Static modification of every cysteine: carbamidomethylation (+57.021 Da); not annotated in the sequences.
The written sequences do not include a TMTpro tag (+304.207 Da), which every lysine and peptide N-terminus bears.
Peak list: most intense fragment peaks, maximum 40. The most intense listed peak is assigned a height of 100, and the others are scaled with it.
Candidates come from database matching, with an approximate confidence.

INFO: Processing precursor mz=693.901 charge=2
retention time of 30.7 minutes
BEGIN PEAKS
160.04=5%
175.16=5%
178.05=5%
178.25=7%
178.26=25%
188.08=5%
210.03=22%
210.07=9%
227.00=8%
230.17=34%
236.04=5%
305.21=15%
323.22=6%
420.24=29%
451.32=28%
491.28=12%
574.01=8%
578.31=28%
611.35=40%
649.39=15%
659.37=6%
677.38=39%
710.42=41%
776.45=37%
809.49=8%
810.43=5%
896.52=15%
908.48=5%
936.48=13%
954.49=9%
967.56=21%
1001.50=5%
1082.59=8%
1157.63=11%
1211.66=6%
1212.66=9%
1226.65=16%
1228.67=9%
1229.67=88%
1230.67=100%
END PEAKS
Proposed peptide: DASVVCK (very strong)
Mods: only the fixed ones
Calculated mass: 1385.7834 Da
Intensity explained: 46%
Backbone bonds with an ion: 6 of 6
Source protein: Scavenger receptor cysteine-rich type 1 protein M130 (Cd163, Q2VLH6)
Location: 298-304
Taxon: Mus musculus
Residues the ladder does not order: none
Marked peaks: {"y1": 451.32, "y2": 611.35, "y3": 710.42, "y4": 809.49, "y5": 896.52, "y6": 967.56, "b1": 420.24, "b2": 491.28, "b3": 578.31, "b4": 677.38, "b5": 776.45, "b6": 936.48, "b4-18": 659.37, "a4": 649.39, "a6": 908.48, "intact tag": 305.21}

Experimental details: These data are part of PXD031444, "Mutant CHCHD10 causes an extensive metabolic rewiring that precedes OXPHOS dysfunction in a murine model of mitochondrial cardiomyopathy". The specimen is from Mus musculus. The sample: material: heart. The sample was digested using trypsin. Peptides were fragmented with HCD and the spectra were recorded on Orbitrap Fusion Lumos.